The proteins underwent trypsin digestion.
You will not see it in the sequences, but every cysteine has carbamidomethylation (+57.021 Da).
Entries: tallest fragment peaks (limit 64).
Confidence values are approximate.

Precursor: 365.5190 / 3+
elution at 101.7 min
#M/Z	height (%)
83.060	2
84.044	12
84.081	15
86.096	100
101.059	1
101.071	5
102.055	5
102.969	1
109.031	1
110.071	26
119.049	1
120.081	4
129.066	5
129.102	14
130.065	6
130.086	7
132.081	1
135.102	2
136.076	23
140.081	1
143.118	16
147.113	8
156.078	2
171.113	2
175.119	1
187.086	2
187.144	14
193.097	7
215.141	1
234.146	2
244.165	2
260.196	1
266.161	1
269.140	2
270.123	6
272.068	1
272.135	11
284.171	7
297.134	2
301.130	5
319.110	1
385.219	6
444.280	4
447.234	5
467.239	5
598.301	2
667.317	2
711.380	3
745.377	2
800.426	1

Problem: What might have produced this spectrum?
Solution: QWLGYYHK (prob. 98%)

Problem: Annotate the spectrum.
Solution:
m/z 84.04: Imm-Q-NH3
m/z 84.08: Imm-K-NH3
m/z 86.10: Imm-L/I
m/z 101.07: a1
m/z 110.07: Imm-H
m/z 129.10: y1-H2O
m/z 130.09: y1-NH3
m/z 136.08: Imm-Y
m/z 143.12: internal LG-CO
m/z 147.11: y1
m/z 171.11: internal LG
m/z 266.16: y2-H2O
m/z 284.17: y2
m/z 297.13: b2-H2O
m/z 301.13: internal YH
m/z 447.23: y3
m/z 467.24: b4-H2O
m/z 667.32: y5

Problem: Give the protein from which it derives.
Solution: Endolytic murein transglycosylase (mltG, A0A2A6UZE0, Helicobacter pylori), residues 191 to 198; it is shared, with other genes numbering 3.